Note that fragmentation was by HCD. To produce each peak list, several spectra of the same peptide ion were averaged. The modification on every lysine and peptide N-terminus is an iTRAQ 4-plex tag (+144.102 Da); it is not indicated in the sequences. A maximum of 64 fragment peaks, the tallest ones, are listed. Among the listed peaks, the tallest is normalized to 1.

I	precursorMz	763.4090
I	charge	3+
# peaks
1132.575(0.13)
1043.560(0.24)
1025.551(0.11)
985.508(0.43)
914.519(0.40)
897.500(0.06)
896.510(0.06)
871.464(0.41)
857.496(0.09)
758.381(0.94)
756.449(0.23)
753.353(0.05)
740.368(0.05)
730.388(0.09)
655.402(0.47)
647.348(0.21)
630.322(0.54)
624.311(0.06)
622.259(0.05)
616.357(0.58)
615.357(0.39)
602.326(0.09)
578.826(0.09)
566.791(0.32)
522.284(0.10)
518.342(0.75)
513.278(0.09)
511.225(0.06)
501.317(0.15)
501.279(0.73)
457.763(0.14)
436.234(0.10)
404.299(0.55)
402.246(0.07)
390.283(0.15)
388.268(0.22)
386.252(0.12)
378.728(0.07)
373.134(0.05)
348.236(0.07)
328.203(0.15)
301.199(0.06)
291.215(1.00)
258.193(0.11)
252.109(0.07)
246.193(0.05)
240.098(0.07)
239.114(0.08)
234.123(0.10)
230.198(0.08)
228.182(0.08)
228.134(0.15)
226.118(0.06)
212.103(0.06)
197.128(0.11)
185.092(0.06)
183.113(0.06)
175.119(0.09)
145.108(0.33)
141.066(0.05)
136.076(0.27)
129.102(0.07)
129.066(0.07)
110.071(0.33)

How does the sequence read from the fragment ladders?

The 3+ precursor ion, m/z 763.4090, has neutral mass 2287.205 Da.

y ladder, read from the C-terminal end, beginning with water plus a proton (19.018):
y1 291.215: +272.197 = K(+144.10)
y2 404.299: +113.084 = L/I
y3 518.342: +114.043 = N
y4 655.402: +137.060 = H
y5 756.449: +101.047 = T
y6 857.496: +101.047 = T
y7 914.519: +57.023 = G
y8 1043.560: +129.041 = E
Delta mass, final y ion to intact peptide (MH+): 1244.65 = unidentified residues

b series from the N-terminal end, starting value H+ (1.007):
b1 258.193: +257.186 = L/I with the terminal +144.10
b2 386.252: +128.059 = Q
b3 501.279: +115.027 = D
b4 630.322: +129.043 = E
b5 758.381: +128.059 = Q
b6 871.464: +113.083 = L/I
b7 985.508: +114.044 = N
b8 1132.575: +147.067 = F

The complement of y 1043.560 lies 113.08 from b 1132.575: L/I

The peptide matched here is LQDEQLNFLEGTTHNLK; its mass is calculated as 2287.205 Da. The mass differences alone cannot distinguish L from I.

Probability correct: 99%
Annotation: imm. H 110.07 | tag ion 145.11 | int. LN 228.13 | a1 230.20 | int. TH 239.11 | int. HN 252.11 | b1 258.19 | y1 291.22 | y4++ 328.20 | int. QDE 373.13 | y5++ 378.73 | b2 386.25 | y2 404.30 | y7++ 457.76 | b3 501.28 | y3-NH3 501.32 | y8-H2O++ 513.28 | y3 518.34 | y8++ 522.28 | y9++ 578.83 | a4 602.33 | b4 630.32 | y4 655.40 | a5 730.39 | b5-H2O 740.37 | y5 756.45 | b5 758.38 | y6 857.50 | b6 871.46 | y7-H2O 896.51 | y7-NH3 897.50 | y7 914.52 | b7 985.51 | y8-H2O 1025.55 | y8 1043.56 | b8 1132.58